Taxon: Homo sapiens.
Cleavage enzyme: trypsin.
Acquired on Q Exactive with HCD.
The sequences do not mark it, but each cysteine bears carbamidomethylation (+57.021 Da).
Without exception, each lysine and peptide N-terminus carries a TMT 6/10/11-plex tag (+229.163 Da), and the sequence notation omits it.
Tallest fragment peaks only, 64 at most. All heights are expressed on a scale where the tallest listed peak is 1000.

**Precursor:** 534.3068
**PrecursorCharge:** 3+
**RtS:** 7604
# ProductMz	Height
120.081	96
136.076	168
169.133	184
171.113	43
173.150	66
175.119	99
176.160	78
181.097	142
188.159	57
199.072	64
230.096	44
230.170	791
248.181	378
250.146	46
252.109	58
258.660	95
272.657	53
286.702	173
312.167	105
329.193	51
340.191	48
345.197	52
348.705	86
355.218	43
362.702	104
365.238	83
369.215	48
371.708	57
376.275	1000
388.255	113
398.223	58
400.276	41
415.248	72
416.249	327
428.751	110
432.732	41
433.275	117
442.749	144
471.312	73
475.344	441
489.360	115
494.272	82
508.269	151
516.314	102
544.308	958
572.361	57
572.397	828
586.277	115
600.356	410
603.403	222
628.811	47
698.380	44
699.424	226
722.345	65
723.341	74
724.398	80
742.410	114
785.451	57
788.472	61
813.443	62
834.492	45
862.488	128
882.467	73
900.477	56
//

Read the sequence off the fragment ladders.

The precursor's neutral mass is 1599.899 Da, given m/z 534.3068 and charge 3+.

From the C-terminus, the y series, with water plus one proton (19.018) as its origin:
y1 376.275: +357.257 = K(+229.16)
y2 475.344: +99.069 = V
y3 572.397: +97.053 = P
y5 788.472: +216.075 = a gap consistent with D + T, or E + S
MH+ exceeds the last y ion by 812.43, corresponding to a gap (residues unknown)

In the b series, reading runs from the N-terminus and begins at a proton (1.007):
b1 416.249: +415.242 = W with the terminal +229.16
b2 544.308: +128.059 = Q
b4 742.410: +198.102 = a gap consistent with P + T
b5 813.443: +71.033 = A
b6 900.477: +87.034 = S

The complement of y 572.397 lies 129.04 from b 900.477: E

Partial sequence: WQ[198.102 Da]ASEPVK.

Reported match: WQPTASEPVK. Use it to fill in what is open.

Gap 198.102 -> PT (198.100)
Its calculated mass is 1599.903 Da, and the precursor gives 1599.899.

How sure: near certain
Fragment annotation: 376.275 y1 +K, 475.344 y2 +V, 572.397 y3 +P, 286.702 y3^2, 788.472 y5 +SE, 416.249 b1 +W, 544.308 b2 +Q, 742.410 b4 +PT, 813.443 b5 +A, 900.477 b6 +S, 724.398 b4-H2O, 882.467 b6-H2O, 388.255 a1, 516.314 a2, 785.451 a5, 230.170 cleaved tag